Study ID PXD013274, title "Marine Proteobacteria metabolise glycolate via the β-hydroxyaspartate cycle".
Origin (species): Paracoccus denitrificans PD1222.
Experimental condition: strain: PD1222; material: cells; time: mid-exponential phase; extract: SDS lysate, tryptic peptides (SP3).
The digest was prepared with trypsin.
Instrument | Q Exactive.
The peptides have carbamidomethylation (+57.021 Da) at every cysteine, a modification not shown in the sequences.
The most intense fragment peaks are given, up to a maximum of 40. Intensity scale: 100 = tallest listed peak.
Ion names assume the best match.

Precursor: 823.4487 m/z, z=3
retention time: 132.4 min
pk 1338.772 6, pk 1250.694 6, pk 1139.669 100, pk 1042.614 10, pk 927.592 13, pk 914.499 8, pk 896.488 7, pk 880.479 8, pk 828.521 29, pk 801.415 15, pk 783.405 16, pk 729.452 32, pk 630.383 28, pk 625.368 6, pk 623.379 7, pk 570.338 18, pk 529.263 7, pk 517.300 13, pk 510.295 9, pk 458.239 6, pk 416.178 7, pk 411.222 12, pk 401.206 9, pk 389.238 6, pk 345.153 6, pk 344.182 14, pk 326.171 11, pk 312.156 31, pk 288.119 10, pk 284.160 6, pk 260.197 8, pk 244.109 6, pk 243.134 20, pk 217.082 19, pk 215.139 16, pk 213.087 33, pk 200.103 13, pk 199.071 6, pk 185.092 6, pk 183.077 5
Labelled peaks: 260.197 -> y(2) +IK; 389.238 -> y(3) +E; 517.300 -> y(4) +Q; 630.383 -> y(5) +L; 729.452 -> y(6) +V; 828.521 -> y(7) +V; 927.592 -> y(8) +V; 1042.614 -> y(9) +D; 1139.669 -> y(10) +P; 570.338 -> y(10)^2; 1338.772 -> y(12) +AQ; 243.134 -> b(2) +IE; 344.182 -> b(3) +T; 801.415 -> b(7); 914.499 -> b(8) +L; 1250.694 -> y(11)-NH3; 625.368 -> y(11)-H2O^2; 326.171 -> b(3)-H2O; 783.405 -> b(7)-H2O; 896.488 -> b(8)-H2O; 215.139 -> a(2); 185.092 -> internal PD-CO; 199.071 -> internal SE-H2O; 200.103 -> internal AQ; 213.087 -> internal PD; 217.082 -> internal SE; 244.109 -> internal GW; 288.119 -> internal SEA; 312.156 -> internal PDV; 345.153 -> internal TGW; 401.206 -> internal LSEA; 411.222 -> internal PDVV; 416.178 -> internal SEAQ; 458.239 -> internal LTGW; 510.295 -> internal PDVVV; 623.379 -> internal PDVVVL
Sequence: IETLTGWLSEAQPDVVVLQEIK - 0.99
Formula: C112H182N26O36
Theoretical neutral mass: 2467.3210 Da
Mass error: +1.3 ppm
Bonds covered: 14 of 21
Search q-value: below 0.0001
Observed mass: 2467.324 Da
Stretches of unproven order: I1-E2, L4-W7, S9-E10, A11-Q12, I21-K22